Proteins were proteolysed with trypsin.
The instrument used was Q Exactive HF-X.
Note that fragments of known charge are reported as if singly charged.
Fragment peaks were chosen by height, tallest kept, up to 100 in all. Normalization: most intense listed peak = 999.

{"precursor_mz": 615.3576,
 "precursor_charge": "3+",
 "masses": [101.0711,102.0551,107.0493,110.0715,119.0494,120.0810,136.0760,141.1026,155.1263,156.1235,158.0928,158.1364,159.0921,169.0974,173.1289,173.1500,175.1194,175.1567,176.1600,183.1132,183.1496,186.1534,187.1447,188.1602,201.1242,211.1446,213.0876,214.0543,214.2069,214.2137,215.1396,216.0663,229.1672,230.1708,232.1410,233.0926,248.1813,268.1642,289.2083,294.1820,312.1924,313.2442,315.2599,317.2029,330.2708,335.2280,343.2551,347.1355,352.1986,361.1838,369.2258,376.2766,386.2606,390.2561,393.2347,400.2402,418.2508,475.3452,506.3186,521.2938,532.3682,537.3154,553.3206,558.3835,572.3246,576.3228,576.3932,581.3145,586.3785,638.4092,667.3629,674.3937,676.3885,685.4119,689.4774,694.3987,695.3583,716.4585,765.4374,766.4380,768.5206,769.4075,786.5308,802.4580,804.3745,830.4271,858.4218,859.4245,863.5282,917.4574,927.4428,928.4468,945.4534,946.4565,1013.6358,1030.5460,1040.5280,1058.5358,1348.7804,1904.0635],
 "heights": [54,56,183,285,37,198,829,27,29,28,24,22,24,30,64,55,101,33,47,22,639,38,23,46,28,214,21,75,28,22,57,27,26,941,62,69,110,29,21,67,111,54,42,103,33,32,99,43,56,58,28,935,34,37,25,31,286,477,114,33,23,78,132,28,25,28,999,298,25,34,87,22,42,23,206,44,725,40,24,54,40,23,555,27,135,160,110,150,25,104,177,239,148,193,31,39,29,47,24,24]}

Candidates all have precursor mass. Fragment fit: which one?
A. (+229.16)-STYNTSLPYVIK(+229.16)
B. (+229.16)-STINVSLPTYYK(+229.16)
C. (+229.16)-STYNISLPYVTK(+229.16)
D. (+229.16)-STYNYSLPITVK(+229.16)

D, that is, (+229.16)-STYNYSLPITVK(+229.16).

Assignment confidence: secure
Interpreted peaks: 376.2766 -> y1, 475.3452 -> y2, 576.3932 -> y3, 689.4774 -> y4, 786.5308 -> y5, 317.2029 -> b1, 418.2508 -> b2, 581.3145 -> b3, 695.3583 -> b4, 858.4218 -> b5, 945.4534 -> b6, 1058.5358 -> b7, 558.3835 -> y3-H2O, 768.5206 -> y5-H2O, 400.2402 -> b2-H2O, 927.4428 -> b6-H2O, 1040.5280 -> b7-H2O, 289.2083 -> a1, 390.2561 -> a2, 553.3206 -> a3, 667.3629 -> a4, 830.4271 -> a5, 917.4574 -> a6, 1030.5460 -> a7, 173.1289 -> SL-CO internal, 183.1132 -> SL-H2O internal, 183.1496 -> LP-CO internal, 187.1447 -> IT-CO internal, 201.1242 -> SL internal, 211.1446 -> LP internal, 215.1396 -> IT internal, 294.1820 -> PIT-H2O internal, 312.1924 -> PIT internal, 136.0760 -> imm. Y, 230.1708 -> tag ion